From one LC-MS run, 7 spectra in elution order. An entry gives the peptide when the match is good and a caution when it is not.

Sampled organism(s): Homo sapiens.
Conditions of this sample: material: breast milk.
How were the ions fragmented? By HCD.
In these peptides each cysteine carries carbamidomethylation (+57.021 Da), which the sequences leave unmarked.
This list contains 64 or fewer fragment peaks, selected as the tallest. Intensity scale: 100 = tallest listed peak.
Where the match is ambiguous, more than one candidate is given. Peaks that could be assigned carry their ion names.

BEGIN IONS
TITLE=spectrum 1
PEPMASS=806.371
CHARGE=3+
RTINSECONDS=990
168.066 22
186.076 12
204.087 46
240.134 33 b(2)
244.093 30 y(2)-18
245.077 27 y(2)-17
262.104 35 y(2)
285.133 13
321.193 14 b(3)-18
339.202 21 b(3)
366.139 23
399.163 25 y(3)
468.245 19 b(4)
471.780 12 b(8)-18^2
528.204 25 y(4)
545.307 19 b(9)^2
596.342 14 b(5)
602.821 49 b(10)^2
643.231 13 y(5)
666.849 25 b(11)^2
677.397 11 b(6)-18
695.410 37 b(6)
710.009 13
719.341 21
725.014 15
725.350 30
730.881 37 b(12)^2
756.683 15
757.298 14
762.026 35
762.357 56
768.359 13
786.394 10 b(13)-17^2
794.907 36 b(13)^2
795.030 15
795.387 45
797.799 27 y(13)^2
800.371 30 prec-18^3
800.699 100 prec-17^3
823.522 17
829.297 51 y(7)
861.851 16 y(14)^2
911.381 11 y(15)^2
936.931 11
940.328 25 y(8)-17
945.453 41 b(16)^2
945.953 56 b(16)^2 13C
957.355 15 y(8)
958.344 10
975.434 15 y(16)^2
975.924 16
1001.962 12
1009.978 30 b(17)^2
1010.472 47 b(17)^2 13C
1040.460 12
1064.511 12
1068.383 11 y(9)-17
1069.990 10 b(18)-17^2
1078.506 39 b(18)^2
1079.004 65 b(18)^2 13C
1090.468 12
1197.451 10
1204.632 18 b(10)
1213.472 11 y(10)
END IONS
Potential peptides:
1) [Gln->pyro-Glu]-QKVEKVKHEDQQQGEDEHQD, probability 99%

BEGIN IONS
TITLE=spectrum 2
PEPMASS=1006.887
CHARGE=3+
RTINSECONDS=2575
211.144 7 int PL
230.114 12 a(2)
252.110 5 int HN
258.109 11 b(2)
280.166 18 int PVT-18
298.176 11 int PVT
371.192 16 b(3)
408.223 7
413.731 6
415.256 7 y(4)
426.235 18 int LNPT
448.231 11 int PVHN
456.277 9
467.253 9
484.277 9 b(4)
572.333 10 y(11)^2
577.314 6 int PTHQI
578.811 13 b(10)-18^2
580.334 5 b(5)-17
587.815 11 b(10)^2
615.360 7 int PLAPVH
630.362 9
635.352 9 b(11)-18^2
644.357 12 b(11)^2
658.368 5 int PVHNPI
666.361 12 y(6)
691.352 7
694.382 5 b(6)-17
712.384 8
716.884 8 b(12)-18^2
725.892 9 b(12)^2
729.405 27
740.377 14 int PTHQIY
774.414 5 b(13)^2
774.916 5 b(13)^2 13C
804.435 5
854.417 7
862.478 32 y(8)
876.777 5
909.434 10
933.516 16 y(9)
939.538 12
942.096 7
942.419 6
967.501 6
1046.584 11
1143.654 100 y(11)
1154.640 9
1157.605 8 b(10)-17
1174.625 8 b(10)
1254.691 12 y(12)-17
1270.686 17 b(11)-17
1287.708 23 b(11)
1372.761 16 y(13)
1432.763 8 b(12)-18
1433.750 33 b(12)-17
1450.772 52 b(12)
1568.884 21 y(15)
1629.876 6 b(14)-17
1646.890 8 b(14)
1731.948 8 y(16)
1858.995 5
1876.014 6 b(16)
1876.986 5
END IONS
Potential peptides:
1) QELLLNPTHQIYPVTQPLAPVHNPISV, probability 99%

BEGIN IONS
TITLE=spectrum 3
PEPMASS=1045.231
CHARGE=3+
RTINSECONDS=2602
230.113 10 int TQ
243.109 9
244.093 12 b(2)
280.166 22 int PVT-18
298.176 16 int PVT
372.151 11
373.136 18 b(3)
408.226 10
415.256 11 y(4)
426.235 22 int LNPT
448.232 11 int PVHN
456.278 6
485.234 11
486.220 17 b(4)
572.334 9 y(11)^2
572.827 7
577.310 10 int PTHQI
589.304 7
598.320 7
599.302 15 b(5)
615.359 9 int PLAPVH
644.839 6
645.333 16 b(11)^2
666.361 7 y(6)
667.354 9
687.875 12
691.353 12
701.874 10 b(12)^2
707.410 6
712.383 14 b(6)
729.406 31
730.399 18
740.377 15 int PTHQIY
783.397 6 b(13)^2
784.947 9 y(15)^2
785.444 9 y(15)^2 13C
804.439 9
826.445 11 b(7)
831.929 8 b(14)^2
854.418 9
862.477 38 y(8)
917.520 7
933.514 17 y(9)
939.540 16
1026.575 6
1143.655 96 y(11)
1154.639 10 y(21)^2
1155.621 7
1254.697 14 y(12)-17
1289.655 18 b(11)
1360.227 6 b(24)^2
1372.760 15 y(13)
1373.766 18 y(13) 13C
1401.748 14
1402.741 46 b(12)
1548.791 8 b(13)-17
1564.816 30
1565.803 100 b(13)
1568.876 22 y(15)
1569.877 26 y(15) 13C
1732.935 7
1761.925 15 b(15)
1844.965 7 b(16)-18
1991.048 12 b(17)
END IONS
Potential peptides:
1) N[Deamidated]QELLLNPTHQIYPVTQPLAPVHNPISV, probability 60%
2) NQ[Deamidated]ELLLNPTHQIYPVTQPLAPVHNPISV, probability 35%
Too few site-determining ions to place the modification firmly.

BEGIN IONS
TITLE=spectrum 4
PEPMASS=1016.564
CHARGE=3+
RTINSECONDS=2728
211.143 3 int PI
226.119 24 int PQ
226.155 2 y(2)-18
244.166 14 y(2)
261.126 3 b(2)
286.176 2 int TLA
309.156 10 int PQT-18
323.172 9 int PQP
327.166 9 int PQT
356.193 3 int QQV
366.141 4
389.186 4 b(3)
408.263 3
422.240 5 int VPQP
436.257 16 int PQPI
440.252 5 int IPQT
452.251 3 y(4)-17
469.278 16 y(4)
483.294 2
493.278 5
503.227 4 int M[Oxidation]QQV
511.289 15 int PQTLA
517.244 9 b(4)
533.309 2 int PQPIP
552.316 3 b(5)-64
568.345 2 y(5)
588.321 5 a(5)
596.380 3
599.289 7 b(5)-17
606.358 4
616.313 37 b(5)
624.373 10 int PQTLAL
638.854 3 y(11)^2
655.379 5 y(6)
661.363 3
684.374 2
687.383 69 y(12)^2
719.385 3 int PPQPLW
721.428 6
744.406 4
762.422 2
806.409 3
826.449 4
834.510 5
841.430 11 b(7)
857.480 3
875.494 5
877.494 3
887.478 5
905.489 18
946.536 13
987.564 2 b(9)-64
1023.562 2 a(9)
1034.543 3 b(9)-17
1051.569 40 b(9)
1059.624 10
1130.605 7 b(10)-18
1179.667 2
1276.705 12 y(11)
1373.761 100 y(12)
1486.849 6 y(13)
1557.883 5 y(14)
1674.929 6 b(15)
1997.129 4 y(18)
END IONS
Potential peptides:
1) LM[Oxidation]QQVPQPIPQTLALPPQPLWSVPQPK, probability 99%

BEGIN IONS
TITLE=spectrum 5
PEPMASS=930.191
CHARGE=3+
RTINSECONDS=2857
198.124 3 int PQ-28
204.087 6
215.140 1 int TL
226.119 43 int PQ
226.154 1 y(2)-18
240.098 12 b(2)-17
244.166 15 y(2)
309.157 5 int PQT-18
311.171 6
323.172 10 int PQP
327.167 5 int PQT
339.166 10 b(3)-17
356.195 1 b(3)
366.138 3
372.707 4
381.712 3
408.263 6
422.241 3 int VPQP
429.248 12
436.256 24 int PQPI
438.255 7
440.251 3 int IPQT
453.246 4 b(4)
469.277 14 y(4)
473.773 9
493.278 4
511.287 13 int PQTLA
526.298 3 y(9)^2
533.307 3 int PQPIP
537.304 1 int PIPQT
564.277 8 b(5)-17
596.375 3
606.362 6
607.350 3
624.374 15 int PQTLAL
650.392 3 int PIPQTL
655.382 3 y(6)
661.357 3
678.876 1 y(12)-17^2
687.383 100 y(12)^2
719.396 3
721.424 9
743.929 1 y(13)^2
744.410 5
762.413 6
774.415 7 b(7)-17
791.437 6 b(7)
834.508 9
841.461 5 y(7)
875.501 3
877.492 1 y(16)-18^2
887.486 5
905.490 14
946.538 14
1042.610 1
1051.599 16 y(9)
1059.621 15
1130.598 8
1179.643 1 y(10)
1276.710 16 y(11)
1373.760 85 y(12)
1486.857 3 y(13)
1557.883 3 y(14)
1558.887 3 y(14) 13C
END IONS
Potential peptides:
1) QQVPQPIPQTLALPPQPLWSVPQPK with an M+1 precursor, probability 90%

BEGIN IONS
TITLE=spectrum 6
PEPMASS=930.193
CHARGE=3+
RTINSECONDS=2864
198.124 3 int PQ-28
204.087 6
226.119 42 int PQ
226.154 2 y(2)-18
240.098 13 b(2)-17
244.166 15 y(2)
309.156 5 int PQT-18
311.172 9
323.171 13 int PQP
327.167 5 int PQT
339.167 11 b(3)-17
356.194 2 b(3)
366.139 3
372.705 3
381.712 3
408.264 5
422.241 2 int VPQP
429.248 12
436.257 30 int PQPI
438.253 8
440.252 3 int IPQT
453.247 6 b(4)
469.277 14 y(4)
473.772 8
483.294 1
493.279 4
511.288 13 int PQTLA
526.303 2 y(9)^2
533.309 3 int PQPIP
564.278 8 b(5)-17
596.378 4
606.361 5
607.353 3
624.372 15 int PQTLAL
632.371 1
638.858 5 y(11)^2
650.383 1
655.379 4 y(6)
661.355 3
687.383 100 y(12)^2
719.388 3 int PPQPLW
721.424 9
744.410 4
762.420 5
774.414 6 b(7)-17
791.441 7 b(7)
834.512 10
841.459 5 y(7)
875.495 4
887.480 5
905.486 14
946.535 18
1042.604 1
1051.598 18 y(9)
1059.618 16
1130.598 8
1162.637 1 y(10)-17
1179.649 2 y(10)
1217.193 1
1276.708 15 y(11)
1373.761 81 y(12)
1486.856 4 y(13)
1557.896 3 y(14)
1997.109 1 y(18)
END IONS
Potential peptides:
1) QQVPQPIPQTLALPPQPLWSVPQPK with an M+1 precursor, probability 90%

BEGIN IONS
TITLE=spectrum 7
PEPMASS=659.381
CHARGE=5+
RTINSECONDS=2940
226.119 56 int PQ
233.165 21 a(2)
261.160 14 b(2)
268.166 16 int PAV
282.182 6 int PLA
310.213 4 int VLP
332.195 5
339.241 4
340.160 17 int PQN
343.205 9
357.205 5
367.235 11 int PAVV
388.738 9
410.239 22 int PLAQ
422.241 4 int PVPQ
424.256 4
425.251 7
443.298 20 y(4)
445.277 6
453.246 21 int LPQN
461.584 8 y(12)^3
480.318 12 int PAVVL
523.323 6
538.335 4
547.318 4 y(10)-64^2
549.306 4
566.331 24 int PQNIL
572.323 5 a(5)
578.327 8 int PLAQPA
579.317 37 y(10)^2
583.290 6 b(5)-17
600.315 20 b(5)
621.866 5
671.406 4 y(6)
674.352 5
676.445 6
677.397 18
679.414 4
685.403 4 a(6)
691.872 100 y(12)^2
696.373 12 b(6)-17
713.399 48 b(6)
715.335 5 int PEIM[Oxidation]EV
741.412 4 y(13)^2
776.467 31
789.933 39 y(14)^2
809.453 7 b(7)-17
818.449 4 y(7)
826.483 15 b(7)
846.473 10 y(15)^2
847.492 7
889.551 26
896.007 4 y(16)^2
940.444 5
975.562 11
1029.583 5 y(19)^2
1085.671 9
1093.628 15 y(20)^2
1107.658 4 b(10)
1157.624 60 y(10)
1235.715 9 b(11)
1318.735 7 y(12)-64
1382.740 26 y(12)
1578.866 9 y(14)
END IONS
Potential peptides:
1) FLPQNILPLAQPAVVLPVPQPEIM[Oxidation]EVPKAK, probability 99%